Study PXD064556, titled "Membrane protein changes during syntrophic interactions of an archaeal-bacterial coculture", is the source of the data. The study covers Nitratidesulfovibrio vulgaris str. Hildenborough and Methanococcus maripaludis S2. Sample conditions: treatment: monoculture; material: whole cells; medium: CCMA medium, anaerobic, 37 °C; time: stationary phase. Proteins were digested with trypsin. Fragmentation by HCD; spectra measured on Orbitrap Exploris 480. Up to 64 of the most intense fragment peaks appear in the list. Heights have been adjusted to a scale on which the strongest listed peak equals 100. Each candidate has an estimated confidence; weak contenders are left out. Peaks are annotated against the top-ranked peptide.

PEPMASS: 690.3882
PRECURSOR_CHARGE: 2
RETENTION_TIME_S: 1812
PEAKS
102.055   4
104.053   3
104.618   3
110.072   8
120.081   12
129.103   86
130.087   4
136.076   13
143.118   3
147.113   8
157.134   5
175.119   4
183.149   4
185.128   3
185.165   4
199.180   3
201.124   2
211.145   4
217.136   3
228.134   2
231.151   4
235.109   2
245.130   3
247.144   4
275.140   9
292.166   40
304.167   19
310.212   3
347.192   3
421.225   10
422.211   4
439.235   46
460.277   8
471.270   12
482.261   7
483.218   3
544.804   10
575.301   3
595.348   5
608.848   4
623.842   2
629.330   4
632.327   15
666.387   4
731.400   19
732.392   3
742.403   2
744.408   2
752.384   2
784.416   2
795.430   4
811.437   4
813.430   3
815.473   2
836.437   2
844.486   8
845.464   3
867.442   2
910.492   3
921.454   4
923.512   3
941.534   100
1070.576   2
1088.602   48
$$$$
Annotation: 147.113 is y1 +K, 347.192 is y3 +AE, 460.277 is y4 +I, 575.301 is y5 +D, 632.327 is y6 +G, 731.400 is y7 +V, 844.486 is y8 +I, 941.534 is y9 +P, 471.270 is y9^2, 1088.602 is y10 +F, 544.804 is y10^2, 608.848 is y11^2 +K, 292.166 is b2 +YK, 439.235 is b3 +F, 129.103 is y1-18, 130.087 is y1-17, 275.140 is b2-17, 421.225 is b3-18, 422.211 is b3-17, 157.134 is int. IA-28, 183.149 is int. PI-28, 185.128 is int. IA, 211.145 is int. PI, 217.136 is int. FP-28, 245.130 is int. FP, 310.212 is int. PIV, 482.261 is int. PIVGD, 595.348 is int. PIVGDI, 102.055 is Imm-E, 120.081 is Imm-F, 136.076 is Imm-Y
Proposed peptide: YKFPIVGDIAEK, confident
Mods: none
Chemical formula: C66H102N14O18
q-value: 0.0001
Protein match: Conserved hypothetical archaeal protein (MMP1541, Q6LX12)
Location: 92-103
Residues whose order the peaks leave open: A10-E11